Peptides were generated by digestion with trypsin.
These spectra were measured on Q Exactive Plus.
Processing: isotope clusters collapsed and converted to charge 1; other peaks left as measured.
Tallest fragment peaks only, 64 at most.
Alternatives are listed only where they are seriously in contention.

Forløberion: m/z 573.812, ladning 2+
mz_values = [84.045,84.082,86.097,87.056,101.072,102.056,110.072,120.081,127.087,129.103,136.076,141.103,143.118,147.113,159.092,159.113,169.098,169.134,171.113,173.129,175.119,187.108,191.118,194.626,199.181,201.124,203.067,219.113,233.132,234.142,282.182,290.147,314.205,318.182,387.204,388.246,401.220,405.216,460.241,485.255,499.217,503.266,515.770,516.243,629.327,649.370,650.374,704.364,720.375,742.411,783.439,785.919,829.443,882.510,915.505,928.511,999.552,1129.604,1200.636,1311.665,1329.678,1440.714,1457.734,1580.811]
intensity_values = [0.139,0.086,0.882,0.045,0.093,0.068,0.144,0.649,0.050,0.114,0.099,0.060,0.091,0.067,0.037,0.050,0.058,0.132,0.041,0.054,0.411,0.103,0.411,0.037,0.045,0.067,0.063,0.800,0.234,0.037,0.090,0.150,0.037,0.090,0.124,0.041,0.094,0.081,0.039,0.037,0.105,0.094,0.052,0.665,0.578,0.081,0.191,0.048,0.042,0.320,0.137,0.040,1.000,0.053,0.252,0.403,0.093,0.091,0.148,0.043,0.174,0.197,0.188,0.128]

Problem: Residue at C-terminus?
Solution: R, arginine.

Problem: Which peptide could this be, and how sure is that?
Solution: {"FAVSILPEDR": "good", "FAVSLLPEDR": "speculative"}
These differ only by I and L, which have the same mass.

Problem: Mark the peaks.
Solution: {"84.045": "imm E-18", "86.097": "imm L/I", "102.056": "imm E", "120.081": "imm F", "143.118": "internal-AV-28", "159.113": "internal-VS-28", "169.098": "internal-VS-18", "171.113": "internal-AV", "173.129": "internal-SI-28", "175.119": "y1", "187.108": "internal-VS", "191.118": "a2", "201.124": "internal-SI", "219.113": "b2", "290.147": "y2", "318.182": "b3", "387.204": "b4-18", "405.216": "b4", "499.217": "y4-17", "516.243": "y4", "629.327": "y5", "742.411": "y6", "829.443": "y7", "928.511": "y8", "999.552": "y9"}

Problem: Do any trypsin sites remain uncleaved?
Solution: Count: 0.

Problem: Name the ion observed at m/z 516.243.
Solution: Peak m/z 516.243 -> y4: the last 4 residues (PEDR), charge 1+.

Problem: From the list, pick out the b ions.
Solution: b2, b3 and b4.

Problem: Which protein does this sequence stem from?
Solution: Hydroxyacylglutathione hydrolase (gloB, A0A7H8U8L8), residues 174 to 183.